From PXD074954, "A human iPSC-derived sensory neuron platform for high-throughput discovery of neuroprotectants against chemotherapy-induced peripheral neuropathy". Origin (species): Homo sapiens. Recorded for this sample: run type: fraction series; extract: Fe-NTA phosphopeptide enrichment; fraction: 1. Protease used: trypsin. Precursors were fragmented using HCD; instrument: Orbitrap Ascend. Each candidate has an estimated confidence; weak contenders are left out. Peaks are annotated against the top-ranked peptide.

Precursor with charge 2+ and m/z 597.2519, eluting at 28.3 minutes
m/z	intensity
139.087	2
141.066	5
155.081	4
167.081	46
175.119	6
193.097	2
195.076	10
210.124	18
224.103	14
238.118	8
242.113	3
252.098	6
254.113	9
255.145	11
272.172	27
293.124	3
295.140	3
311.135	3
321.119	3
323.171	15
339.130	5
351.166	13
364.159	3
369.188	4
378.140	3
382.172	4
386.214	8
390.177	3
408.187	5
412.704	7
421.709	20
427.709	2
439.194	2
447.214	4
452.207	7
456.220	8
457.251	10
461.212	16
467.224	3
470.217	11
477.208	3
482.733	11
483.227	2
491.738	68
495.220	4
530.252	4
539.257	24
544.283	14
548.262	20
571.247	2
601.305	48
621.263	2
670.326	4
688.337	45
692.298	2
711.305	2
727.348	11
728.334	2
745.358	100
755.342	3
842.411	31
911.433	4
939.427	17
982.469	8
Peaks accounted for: 175.12 = y(1) +R | 272.17 = y(2) +P | 386.21 = y(3) +N | 457.25 = y(4) +A | 544.28 = y(5) +S | 601.31 = y(6) +G | 688.34 = y(7) +S | 745.36 = y(8) +G | 842.41 = y(9) +P | 421.71 = y(9)++ | 255.15 = y(2)-NH3 | 369.19 = y(3)-NH3 | 670.33 = y(7)-H2O | 727.35 = y(8)-H2O | 728.33 = y(8)-NH3 | 412.70 = y(9)-H2O++ | 911.43 = y(10)-H3PO4 | 456.22 = y(10)-H3PO4++ | 982.47 = y(11)-H3PO4 | 491.74 = y(11)-H3PO4++ | 167.08 = b(2)-H2O | 254.11 = b(3)-H3PO4 | 351.17 = b(4)-H3PO4 | 408.19 = b(5)-H3PO4 | 495.22 = b(6)-H3PO4 | 548.26 = parent-H3PO4++ | 155.08 = int. PG | 224.10 = int. PGS-H2O | 242.11 = int. PGS
Proposed peptide: (ac)-AAS(ph)PGSGSANPR 0.99
Intensity explained: 72%
Bonds covered: 9 of 11
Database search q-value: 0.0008
From protein: CREB-regulated transcription coactivator 3 (CRTC3, Q6UUV7)
Location: 2-13
Neutral mass: 1192.489 Da